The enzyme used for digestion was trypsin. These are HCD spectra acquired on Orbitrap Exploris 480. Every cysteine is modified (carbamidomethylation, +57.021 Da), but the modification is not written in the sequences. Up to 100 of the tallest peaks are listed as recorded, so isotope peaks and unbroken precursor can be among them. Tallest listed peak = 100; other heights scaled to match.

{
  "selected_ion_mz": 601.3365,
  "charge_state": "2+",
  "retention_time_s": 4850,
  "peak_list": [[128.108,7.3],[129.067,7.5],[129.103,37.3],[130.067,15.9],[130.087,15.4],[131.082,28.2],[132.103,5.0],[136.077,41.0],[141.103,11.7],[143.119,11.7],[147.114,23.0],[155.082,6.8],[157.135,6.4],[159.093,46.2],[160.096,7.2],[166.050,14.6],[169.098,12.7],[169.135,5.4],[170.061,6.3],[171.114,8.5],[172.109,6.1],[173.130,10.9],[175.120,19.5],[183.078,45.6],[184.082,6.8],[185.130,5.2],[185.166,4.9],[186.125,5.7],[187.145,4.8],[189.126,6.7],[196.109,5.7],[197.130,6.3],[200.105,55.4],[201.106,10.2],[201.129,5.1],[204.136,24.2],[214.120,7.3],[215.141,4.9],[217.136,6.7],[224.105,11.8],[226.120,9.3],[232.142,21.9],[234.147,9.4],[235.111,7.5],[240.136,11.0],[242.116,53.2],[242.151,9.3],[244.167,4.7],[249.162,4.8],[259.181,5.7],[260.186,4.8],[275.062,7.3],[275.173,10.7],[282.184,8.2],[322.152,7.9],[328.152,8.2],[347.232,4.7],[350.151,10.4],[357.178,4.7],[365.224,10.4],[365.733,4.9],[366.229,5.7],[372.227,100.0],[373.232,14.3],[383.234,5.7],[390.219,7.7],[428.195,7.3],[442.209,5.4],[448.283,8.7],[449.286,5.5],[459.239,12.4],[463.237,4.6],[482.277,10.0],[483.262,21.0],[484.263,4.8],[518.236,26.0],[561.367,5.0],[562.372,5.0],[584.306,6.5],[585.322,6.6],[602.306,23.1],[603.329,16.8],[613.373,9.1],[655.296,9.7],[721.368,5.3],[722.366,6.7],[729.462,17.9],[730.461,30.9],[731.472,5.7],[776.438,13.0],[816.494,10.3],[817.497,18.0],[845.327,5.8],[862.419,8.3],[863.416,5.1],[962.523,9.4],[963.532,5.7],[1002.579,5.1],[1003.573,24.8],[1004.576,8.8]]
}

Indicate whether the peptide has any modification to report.
None to report.

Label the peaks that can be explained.
y1 = 147.11; y2 = 234.15; y3 = 347.23; y4 = 448.28; y5 = 561.37; y7 = 729.46; y8 = 816.49; y9 = 1002.58; b2 = 200.11; y1-H2O = 129.10; y1-NH3 = 130.09; b2-NH3 = 183.08; a2 = 172.11; int. PAL = 282.18; int. PALT = 383.23; imm W = 159.09; imm W M+1 = 160.10; b2-NH3 M+1 = 184.08; b2 M+1 = 201.11; y4 M+1 = 449.29

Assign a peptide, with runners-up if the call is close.
#1 AQWSPALTISK [0.99]

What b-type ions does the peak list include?
b2.

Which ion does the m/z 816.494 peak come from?
The signal at m/z 816.494 is annotated y8: the last 8 residues (SPALTISK), charge 1+.